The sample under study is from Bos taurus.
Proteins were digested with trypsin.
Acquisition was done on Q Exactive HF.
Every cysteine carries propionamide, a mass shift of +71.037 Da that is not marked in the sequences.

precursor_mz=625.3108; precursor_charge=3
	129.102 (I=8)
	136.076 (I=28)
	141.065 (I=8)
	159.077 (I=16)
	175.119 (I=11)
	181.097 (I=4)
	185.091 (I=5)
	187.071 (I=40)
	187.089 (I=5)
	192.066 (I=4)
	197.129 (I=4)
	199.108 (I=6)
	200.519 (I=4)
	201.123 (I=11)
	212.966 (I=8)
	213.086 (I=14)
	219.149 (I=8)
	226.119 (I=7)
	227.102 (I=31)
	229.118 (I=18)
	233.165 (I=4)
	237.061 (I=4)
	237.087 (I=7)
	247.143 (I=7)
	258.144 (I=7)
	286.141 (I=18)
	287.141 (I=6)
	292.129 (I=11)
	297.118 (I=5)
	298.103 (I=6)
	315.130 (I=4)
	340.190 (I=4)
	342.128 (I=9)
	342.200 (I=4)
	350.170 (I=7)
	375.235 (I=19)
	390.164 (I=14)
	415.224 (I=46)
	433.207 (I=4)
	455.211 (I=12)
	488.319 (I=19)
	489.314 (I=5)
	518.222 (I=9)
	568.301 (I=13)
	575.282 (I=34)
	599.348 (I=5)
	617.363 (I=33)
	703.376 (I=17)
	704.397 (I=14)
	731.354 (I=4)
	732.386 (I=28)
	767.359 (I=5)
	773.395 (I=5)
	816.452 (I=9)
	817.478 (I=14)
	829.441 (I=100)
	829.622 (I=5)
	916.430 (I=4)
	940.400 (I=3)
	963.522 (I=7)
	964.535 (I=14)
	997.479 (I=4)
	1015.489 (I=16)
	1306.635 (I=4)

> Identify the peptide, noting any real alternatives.
IDLPEYQGEPDEISIR (prob. 0.99)

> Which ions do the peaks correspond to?
175.119 = y1 | 375.235 = y3 | 488.319 = y4 | 617.363 = y5 | 732.386 = y6 | 829.441 = y7 | 415.224 = y7^2 | 1015.489 = y9 | 1306.635 = y11 | 229.118 = b2 | 342.200 = b3 | 568.301 = b5 | 731.354 = b6 | 916.430 = b8 | 599.348 = y5-18 | 997.479 = y9-18 | 201.123 = a2 | 159.077 = GE-28 internal | 185.091 = PD-28 internal | 187.071 = GE internal | 199.108 = PE-28 internal | 213.086 = PD internal | 227.102 = PE internal | 292.129 = YQ internal | 297.118 = QGE-18 internal | 315.130 = QGE internal | 342.128 = EPD internal | 390.164 = PEY internal | 455.211 = DLPE internal | 518.222 = PEYQ internal | 136.076 = Y immonium

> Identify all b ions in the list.
b2, b3, b5, b6 and b8.

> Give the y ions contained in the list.
y1, y3, y4, y5, y6, y7, y9 and y11.

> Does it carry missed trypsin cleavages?
Zero missed sites.

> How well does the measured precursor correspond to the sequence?
The theoretical value, m/z 625.3108, yields a relative error of 0.0 ppm.